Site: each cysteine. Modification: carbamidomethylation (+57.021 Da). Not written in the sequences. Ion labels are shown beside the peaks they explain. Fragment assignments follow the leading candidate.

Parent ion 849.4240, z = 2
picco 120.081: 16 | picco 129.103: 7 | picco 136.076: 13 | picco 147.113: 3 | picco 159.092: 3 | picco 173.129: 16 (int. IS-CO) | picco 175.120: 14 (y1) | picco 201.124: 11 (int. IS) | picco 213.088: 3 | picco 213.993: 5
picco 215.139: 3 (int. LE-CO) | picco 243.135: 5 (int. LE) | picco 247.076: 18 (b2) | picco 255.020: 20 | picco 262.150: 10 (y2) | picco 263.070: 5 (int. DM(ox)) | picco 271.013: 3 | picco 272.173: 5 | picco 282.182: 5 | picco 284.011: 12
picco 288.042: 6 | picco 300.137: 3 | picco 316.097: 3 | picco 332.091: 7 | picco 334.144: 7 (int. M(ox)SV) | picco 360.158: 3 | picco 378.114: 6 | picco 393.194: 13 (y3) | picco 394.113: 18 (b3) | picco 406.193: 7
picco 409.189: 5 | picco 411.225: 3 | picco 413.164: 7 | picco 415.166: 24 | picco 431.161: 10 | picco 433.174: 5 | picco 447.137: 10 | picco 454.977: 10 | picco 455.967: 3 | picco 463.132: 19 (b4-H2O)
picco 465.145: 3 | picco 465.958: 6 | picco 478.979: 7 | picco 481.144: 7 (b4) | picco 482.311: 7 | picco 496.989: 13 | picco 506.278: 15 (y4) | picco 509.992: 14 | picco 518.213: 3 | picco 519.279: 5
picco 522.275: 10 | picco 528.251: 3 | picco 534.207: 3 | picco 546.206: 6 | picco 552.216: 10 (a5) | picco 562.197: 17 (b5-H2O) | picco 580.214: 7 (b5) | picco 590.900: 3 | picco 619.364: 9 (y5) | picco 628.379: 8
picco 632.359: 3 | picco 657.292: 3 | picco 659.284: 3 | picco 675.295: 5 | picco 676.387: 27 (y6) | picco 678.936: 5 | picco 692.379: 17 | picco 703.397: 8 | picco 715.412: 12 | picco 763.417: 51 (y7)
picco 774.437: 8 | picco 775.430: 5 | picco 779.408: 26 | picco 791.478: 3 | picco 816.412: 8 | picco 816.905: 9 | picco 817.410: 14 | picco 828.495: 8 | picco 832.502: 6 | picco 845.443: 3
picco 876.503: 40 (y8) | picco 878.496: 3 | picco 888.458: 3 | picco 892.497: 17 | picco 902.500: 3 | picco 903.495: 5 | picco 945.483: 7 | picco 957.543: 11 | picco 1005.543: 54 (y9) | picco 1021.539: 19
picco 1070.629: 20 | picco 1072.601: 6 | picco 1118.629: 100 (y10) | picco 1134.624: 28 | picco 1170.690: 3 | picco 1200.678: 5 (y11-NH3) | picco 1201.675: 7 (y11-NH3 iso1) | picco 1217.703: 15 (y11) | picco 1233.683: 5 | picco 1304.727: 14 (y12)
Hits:
* MDM(ox)SVLEISGIIMSR, probability 0.65
* M(ox)DMSVLEISGIIMSR, probability 0.30
The fragments leave the site open.
From protein: Protein PHTF1 (PHTF1, Q9UMS5) | Position in protein: 452-466 | Neutral mass: 1696.833 Da

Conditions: The biological source of the sample is Homo sapiens. Peptides were produced with trypsin as the protease. Frag. method: HCD.